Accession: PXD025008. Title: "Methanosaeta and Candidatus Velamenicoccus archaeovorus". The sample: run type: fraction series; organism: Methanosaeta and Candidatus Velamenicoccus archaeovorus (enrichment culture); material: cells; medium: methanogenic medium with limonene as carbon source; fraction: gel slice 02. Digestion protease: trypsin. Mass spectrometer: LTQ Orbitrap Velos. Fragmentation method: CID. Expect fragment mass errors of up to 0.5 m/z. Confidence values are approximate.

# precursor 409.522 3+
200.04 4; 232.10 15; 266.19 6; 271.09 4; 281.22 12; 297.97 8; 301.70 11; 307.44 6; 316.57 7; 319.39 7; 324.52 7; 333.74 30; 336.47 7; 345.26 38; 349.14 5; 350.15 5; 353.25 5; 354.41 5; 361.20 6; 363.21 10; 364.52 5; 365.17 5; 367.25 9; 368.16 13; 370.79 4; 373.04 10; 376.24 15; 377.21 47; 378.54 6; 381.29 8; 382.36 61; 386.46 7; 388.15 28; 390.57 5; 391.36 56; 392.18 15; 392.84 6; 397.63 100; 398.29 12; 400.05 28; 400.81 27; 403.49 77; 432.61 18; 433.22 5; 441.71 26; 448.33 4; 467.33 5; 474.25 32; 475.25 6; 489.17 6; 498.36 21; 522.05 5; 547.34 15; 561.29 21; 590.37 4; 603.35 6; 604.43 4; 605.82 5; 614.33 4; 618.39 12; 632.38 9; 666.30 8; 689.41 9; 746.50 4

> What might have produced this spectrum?
M[Oxidation]KGDM[Oxidation]ASELGR
Estimated confidence: 99%

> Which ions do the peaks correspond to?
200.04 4 [?]; 232.10 15 [y2]; 266.19 6 [?]; 271.09 4 [?]; 281.22 12 [y5++]; 297.97 8 [b5++]; 301.70 11 [?]; 307.44 6 [?]; 316.57 7 [?]; 319.39 7 [?]; 324.52 7 [?]; 333.74 30 [b6++]; 336.47 7 [?]; 345.26 38 [y3]; 349.14 5 [?]; 350.15 5 [?]; 353.25 5 [?]; 354.41 5 [?]; 361.20 6 [?]; 363.21 10 [?]; 364.52 5 [?]; 365.17 5 [?]; 367.25 9 [?]; 368.16 13 [b7-H2O++]; 370.79 4 [?]; 373.04 10 [?]; 376.24 15 [?]; 377.21 47 [b7++]; 378.54 6 [?]; 381.29 8 [y7-H2O++]; 382.36 61 [?]; 386.46 7 [?]; 388.15 28 [?]; 390.57 5 [?]; 391.36 56 [?]; 392.18 15 [?]; 392.84 6 [?]; 397.63 100 [?]; 398.29 12 [?]; 400.05 28 [?]; 400.81 27 [?]; 403.49 77 [parent-H2O+++]; 432.61 18 [b8-H2O++]; 433.22 5 [?]; 441.71 26 [b8++]; 448.33 4 [?]; 467.33 5 [?]; 474.25 32 [y4]; 475.25 6 [y4 M+1]; 489.17 6 [?]; 498.36 21 [b9++]; 522.05 5 [?]; 547.34 15 [?]; 561.29 21 [y5]; 590.37 4 [?]; 603.35 6 [?]; 604.43 4 [?]; 605.82 5 [?]; 614.33 4 [?]; 618.39 12 [?]; 632.38 9 [y6]; 666.30 8 [b6]; 689.41 9 [?]; 746.50 4 [?]

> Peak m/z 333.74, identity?
That's b6++ at m/z 333.74, in other words the first 6 residues (MKGDMA), charge 2+.

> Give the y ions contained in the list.
y2, y3, y4, y5 and y6.

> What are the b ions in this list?
b5, b6, b7, b8 and b9.